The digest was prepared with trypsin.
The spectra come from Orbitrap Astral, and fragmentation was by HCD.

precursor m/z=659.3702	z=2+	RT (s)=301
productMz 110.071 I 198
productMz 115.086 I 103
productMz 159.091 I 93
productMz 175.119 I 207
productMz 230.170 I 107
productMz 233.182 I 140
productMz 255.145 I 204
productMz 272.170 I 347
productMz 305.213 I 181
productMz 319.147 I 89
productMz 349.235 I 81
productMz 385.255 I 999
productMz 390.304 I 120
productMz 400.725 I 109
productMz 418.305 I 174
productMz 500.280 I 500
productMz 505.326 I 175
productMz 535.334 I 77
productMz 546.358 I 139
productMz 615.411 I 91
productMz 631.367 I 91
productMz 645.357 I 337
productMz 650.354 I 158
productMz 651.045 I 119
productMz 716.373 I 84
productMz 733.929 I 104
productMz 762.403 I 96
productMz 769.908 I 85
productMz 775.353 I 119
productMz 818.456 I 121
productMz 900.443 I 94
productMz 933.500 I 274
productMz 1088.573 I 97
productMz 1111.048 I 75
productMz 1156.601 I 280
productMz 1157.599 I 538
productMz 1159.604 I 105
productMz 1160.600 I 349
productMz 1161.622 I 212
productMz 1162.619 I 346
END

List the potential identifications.
(+304.21)-LSPTDN(+0.98)LPR, 99%

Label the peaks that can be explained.
175.119 = y1 | 255.145 = y2-NH3 | 272.170 = y2 | 305.213 = intact tag | 385.255 = y3 | 390.304 = a1 | 418.305 = b1 | 500.280 = y4 | 505.326 = b2 | 650.354 = parent-H2O 2+ | 818.456 = b5 | 900.443 = y8 | 933.500 = b6